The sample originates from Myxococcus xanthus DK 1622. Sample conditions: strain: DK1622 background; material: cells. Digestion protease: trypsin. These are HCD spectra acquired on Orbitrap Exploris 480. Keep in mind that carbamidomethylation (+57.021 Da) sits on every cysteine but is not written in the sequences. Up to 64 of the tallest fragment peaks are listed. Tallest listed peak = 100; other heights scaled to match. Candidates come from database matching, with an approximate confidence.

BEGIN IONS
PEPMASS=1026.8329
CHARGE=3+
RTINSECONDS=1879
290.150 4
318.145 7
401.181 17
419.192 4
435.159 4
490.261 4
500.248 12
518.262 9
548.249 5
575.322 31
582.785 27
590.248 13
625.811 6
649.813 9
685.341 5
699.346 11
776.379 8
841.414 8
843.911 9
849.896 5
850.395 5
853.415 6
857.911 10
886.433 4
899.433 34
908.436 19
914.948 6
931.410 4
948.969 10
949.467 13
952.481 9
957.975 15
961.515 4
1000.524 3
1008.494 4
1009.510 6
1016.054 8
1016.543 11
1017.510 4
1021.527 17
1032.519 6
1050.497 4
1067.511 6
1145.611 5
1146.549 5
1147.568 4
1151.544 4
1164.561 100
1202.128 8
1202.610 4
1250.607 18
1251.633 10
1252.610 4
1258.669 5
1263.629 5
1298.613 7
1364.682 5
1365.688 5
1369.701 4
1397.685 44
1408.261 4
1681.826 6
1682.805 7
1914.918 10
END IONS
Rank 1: VPGGPNVRDDSGVFPGYTVPN[+0.9840]VYDPMISK
Chance of being right: 0.90
Modifications: deamidation on N21 | Molecular formula: C138H208N34O44S | Monoisotopic mass: 3077.4804 Da | Mass error: -1.2 ppm | Backbone bonds with an ion: 11 of 28 | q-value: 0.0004 | Protein's organism: Myxococcus xanthus | Precursor neutral mass: 3077.477 Da
Peaks accounted for: [(318.145, "PGY internal"), (419.192, "PGYT internal"), (518.262, "PGYTV internal"), (575.322, "y5"), (582.785, "y10++"), (590.248, "PN[+0.9840]VYD internal"), (625.811, "b13++"), (699.346, "b14++"), (776.379, "b16++"), (841.414, "y15++"), (853.415, "y7"), (857.911, "b17++"), (899.433, "b18-H2O++"), (908.436, "b18++"), (914.948, "y16++"), (948.969, "b19-H2O++"), (949.467, "b19-NH3++"), (952.481, "y8"), (957.975, "b19++"), (1050.497, "y9-NH3"), (1067.511, "y9"), (1146.549, "y10-H2O"), (1151.544, "b12"), (1164.561, "y10"), (1250.607, "b13"), (1263.629, "y11"), (1364.682, "y12"), (1365.688, "y12 iso1"), (1397.685, "b14"), (1681.826, "y15"), (1914.918, "b19")]